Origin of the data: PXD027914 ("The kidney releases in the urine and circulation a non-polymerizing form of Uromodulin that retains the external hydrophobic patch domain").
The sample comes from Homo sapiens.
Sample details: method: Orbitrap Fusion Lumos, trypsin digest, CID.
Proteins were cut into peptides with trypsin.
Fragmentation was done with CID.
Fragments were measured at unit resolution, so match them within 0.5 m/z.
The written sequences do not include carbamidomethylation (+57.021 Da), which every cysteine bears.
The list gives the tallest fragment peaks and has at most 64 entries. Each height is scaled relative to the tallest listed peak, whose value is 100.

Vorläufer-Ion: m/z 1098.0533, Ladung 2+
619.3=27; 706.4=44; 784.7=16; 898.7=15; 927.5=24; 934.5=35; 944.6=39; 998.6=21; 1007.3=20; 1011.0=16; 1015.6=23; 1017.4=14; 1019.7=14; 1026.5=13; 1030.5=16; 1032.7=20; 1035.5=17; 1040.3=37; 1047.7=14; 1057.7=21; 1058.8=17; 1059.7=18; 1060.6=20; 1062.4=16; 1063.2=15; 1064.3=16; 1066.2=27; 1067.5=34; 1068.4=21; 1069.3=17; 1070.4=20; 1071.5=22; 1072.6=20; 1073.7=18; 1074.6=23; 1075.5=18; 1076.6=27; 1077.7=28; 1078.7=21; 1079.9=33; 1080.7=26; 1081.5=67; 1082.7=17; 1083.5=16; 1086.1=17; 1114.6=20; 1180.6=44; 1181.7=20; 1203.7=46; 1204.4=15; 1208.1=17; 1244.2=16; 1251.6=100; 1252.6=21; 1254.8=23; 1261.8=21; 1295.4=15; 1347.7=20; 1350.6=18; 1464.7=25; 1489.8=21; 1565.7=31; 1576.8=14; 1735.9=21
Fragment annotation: y5 = 619.3; y6 = 706.4; b10-NH3 = 927.5; y8 = 934.5; b10 = 944.6; b11-NH3 or y18²⁺ = 998.6; b11 = 1015.6; y9 = 1081.5; y9 M+1 = 1082.7; b12 = 1114.6; y10 = 1180.6; y10 M+1 = 1181.7; y11 = 1251.6; y11 M+1 = 1252.6; b13 = 1261.8; y12 = 1350.6; y13 = 1464.7; b15 = 1489.8; y14 = 1565.7; b16 = 1576.8; y16 = 1735.9
Possible identities:
- AGAFLGLTNVAVM[Oxidation]N[Deamidated]LSGNCLR, probability 95%
Backbone bonds with an ion: 10 of 20
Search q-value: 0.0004
Taxon: Homo sapiens
Neutral mass: 2194.092 Da